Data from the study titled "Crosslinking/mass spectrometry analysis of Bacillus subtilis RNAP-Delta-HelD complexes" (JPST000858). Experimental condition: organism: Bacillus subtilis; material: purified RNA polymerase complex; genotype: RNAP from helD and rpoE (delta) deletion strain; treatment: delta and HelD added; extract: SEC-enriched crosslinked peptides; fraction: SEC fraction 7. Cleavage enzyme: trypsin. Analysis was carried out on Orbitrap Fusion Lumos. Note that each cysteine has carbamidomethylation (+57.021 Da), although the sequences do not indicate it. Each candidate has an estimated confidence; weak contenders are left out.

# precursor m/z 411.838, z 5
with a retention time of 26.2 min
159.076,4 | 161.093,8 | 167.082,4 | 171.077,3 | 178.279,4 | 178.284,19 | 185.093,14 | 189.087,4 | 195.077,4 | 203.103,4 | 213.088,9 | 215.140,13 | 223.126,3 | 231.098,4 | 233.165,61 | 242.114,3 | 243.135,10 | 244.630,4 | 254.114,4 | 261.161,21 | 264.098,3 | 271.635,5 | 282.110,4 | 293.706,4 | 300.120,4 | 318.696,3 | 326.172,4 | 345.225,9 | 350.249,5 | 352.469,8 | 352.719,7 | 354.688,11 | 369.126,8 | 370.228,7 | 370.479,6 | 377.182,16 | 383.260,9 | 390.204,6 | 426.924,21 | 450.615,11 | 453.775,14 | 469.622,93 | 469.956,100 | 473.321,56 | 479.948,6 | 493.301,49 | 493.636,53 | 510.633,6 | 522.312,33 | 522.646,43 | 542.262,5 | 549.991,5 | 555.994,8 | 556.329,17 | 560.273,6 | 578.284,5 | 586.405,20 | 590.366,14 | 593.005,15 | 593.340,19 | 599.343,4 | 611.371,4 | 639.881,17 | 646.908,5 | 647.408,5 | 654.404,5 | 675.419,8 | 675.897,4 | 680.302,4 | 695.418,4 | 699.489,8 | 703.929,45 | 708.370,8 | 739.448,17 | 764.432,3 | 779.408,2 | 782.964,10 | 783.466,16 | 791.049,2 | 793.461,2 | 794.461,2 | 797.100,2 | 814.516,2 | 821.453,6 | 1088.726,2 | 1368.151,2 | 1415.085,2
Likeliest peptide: ETLAEKVTAFEHIIKIGR, probability 0.90
Modifications: none
Bonds covered: 5 of 17
Precursor neutral mass: 2054.154 Da
Residues whose order the peaks leave open: E1-T2, L3-H12, I16-R18
Matched peaks:
- y3, 345.225
- y4, 473.321
- y5, 586.405
- y5²⁺, 293.706
- y6, 699.489
- y6²⁺, 350.249
- b2, 231.098
- b2-H2O, 213.088
- b3-H2O, 326.172
- a2, 203.103